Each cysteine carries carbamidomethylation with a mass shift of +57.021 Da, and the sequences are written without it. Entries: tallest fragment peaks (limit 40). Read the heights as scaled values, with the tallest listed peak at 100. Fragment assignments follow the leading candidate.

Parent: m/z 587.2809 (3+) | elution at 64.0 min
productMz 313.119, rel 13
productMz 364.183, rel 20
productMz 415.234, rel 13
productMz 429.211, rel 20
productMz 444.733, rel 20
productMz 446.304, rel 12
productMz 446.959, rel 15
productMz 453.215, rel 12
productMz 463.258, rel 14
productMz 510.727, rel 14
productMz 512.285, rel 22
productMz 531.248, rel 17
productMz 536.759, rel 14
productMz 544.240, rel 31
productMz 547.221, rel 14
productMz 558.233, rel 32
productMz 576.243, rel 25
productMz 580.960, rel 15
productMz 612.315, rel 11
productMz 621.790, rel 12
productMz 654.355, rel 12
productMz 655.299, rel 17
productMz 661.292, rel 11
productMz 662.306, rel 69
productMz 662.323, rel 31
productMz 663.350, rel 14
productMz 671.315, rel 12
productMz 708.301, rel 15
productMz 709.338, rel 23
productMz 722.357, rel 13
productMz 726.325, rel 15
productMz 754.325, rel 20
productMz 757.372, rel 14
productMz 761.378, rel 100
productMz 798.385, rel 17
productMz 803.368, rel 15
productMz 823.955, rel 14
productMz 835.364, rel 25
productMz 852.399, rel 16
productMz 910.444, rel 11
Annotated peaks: 429.211 is y4-NH3 | 544.240 is y5-NH3 | 558.233 is b5-H2O | 576.243 is b5 | 662.306 is y6 | 671.315 is b6-H2O | 709.338 is y12-NH3++ | 757.372 is y13-H2O++ | 761.378 is y7 | 835.364 is b7-NH3 | 852.399 is b7
Likeliest peptide: NNPYSIYFVTDQNGK, 90%
PTMs: none | Theoretical neutral mass: 1758.8213 Da | Precursor error: -0.3 ppm | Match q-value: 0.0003 | Protein: TonB-dependent receptor, plug (Fjoh_1438, A5FJZ8) | Protein positions: 892-906 | Protein's organism: Flavobacterium johnsoniae | Measured neutral mass: 1758.821 Da | Residues the ladder does not order: N1-S5, I6-Y7, T10-K15

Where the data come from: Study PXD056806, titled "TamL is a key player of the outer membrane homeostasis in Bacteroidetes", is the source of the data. Sampled organism(s): Flavobacterium johnsoniae. Recorded for this sample: medium: CYE medium. Peptides were produced with trypsin as the protease. Measured on timsTOF Pro.